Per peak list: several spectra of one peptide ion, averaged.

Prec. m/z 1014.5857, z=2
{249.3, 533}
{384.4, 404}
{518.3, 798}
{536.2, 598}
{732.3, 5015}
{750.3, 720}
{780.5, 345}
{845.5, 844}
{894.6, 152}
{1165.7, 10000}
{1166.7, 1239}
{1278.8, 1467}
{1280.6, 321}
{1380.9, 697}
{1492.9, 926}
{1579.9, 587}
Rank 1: Q[Gln->pyro-Glu]HSLSLTLPPLATIWLVR
Estimated confidence: fairly confident, 90%
Modifications: cyclisation to pyroglutamate on Q1 | Chemical formula: C96H154N24O24 | Matched intensity: 92% | Cleavages seen: 5 of 17 | Taxon: Escherichia coli
Fragment matches:
m/z 249.3: b2
m/z 518.3: b5-H2O
m/z 536.2: b5
m/z 732.3: b7-H2O
m/z 750.3: b7
m/z 845.5: b8-H2O
m/z 1165.7: y10
m/z 1166.7: y10 iso1
m/z 1278.8: y11
m/z 1492.9: y13
m/z 1579.9: y14

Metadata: Species of origin: Escherichia coli. Fragmentation was carried out by HCD. The fragment scans are low resolution (about ±0.5 m/z).